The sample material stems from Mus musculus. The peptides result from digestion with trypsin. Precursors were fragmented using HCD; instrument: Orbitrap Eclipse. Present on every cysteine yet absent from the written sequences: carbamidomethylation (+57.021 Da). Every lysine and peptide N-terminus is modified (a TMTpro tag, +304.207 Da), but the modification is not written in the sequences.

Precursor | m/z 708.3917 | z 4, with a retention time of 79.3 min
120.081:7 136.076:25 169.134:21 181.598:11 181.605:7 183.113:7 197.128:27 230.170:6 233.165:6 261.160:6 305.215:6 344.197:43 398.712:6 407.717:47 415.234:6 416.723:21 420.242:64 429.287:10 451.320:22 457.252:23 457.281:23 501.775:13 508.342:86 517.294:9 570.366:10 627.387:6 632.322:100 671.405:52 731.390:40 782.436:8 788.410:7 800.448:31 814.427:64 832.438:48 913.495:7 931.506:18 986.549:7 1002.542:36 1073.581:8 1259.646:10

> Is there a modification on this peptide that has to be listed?
No modifications to list.

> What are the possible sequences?
DPDVTVAPVFLLGESSVEYGK
Confidence: secure, 99%

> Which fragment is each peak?
mz,ion
632.322,b3
508.342,y2
814.427,b5-H2O
420.242,b1
671.405,y3
832.438,b5
344.197,internal-PVF
731.390,b4
1002.542,b7
800.448,y4
197.128,internal-PV
136.076,imm(Y)
457.281,internal-PVFL
451.320,y1
169.134,internal-PV-CO
931.506,b6
570.366,internal-PVFLL
1259.646,y9
517.294,b2
782.436,y4-H2O
1073.581,y7
913.495,b6-H2O
120.081,imm(F)
986.549,y6
627.387,internal-PVFLLG
233.165,internal-FL-CO
415.234,internal-APVF
305.215,cleaved tag
261.160,internal-FL

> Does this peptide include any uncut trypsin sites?
No.